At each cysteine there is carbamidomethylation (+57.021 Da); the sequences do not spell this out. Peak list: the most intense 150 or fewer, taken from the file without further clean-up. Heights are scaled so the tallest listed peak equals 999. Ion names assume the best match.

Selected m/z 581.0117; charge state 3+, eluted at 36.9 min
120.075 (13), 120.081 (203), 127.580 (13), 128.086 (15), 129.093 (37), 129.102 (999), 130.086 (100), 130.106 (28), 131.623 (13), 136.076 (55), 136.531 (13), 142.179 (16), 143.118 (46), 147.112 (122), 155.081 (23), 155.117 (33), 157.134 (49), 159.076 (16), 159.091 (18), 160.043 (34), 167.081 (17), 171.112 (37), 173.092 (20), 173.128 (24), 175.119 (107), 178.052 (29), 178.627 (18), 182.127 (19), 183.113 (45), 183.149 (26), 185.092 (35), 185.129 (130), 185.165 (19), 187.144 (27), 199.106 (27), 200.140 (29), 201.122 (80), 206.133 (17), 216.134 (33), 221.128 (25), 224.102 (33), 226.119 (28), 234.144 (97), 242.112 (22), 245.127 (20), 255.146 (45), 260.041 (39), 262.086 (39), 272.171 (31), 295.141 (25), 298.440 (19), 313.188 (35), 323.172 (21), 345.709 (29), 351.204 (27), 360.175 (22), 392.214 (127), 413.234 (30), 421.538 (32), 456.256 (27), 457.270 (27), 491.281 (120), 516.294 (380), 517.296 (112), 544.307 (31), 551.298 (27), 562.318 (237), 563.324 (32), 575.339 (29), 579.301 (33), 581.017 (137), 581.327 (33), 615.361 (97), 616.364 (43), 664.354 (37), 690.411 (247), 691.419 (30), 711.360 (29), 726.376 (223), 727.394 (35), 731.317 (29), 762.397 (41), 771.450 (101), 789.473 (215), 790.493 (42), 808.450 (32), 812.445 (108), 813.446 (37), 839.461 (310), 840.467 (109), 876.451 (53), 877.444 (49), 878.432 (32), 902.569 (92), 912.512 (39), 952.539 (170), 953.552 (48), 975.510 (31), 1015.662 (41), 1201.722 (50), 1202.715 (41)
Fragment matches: 147.112 y1 | 234.144 y2 | 392.214 y4 | 491.281 y5 | 562.318 y6 | 690.411 y7 | 345.709 y7^2+ | 789.473 y8 | 902.569 y9 | 1015.662 y10 | 1201.722 y12 | 771.450 y16^2+ | 200.140 b2 | 221.128 b5^2+ | 726.376 b8 | 839.461 b9 | 952.539 b10 | 129.102 y1-H2O | 130.086 y1-NH3 | 216.134 y2-H2O | 544.307 y6-H2O | 182.127 b2-H2O | 183.113 b2-NH3 | 120.081 b3-H2O^2+ | 575.339 prec-NH3^3+ | 143.118 internal-AV-CO | 155.081 internal-GP | 159.076 internal-SA | 167.081 internal-PS-H2O | 171.112 internal-AV | 185.092 internal-PS | 224.102 internal-GPS-H2O | 226.119 internal-AGP | 242.112 internal-GPS | 130.106 y1-H2O 13C | 563.324 y6 13C | 691.419 y7 13C | 840.467 b9 13C
Match: KAGPSVGELIVKAVSASK
ID confidence: confident, 99%
Alternative assignments: n/a
Mods: none | Molecular formula: C77H137N21O24 | Error: -0.7 ppm | Share of listed intensity explained: 60% | Cleavages seen: 12 of 17 | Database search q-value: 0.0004 | Observed mass: 1740.013 Da

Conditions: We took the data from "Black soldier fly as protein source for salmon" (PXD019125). In terms of species, the sample is from Salmo salar. Conditions of this sample: material: skin mucus; time: 7 weeks of feeding. Proteins were cut into peptides with trypsin. Mass spectrometer Q Exactive, fragmentation HCD.